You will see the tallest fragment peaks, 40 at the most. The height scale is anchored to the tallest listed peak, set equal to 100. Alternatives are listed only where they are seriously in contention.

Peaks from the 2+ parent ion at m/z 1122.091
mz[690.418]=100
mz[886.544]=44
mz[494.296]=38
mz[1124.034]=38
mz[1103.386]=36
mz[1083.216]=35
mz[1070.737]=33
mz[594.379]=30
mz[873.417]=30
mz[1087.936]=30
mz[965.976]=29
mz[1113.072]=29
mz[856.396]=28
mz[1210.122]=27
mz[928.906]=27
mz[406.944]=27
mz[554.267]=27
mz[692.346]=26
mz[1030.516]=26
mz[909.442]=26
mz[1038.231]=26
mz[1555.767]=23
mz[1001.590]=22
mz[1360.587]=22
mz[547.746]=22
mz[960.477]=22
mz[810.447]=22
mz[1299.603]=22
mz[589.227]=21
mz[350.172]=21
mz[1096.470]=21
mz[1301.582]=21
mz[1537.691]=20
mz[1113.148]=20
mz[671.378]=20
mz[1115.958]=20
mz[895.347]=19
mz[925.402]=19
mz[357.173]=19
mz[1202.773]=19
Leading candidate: DQISLLNGC(cam)LENPVPVFISK 0.60
Fragment matches:
357.173,b3
494.296,y4
690.418,y6
886.544,y8
1113.072,precursor-18^2
1555.767,y14-18

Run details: This one is from Candidatus Lokiarchaeum ossiferum. Recorded for this sample: material: formaldehyde-crosslinked cell lysate; treatment: IgG beads (control); extract: immunoprecipitation, on-bead digest. Protein digestion was performed with trypsin. Instrument used: timsTOF HT.